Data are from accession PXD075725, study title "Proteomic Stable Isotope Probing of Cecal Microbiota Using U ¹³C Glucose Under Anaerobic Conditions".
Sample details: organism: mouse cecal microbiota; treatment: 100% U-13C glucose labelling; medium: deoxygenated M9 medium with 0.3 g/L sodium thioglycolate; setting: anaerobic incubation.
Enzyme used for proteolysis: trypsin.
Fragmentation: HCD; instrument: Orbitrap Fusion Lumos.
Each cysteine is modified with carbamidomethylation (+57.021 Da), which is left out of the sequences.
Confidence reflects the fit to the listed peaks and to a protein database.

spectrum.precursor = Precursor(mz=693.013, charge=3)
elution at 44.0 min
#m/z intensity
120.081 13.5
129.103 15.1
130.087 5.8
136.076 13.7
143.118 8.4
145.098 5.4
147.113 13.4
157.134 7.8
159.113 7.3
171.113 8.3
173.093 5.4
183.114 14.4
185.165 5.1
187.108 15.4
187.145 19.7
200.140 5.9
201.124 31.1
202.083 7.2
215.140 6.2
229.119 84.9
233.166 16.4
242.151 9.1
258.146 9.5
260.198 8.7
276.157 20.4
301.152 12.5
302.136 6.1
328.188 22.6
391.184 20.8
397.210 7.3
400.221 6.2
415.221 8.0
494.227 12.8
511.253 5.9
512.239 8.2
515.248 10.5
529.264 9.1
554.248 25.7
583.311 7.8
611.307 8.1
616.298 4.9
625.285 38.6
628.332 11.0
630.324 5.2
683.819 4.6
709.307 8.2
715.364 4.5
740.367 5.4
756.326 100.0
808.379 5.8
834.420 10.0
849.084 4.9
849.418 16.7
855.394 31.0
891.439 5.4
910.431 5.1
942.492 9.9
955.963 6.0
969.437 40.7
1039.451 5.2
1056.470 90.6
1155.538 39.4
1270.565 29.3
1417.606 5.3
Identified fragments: 129.103 y1-H2O; 130.087 y1-NH3; 136.076 imm. Y; 147.113 y1; 260.198 y2; 630.324 y15^3; 910.431 y7
Ranking:
- TSHEIQKIETWDYADLK (60%)
Another precursor seems to contribute: IDVSNVMAYDEK (2+), giving 229.119 b2; 276.157 y2; 328.188 b3; 391.184 y3; 415.221 b4; 529.264 b5; 554.248 y4; 625.285 y5; 628.332 b6; 756.326 y6; 855.394 y7; 969.437 y8; 1056.470 y9; 1155.538 y10; 1270.565 y11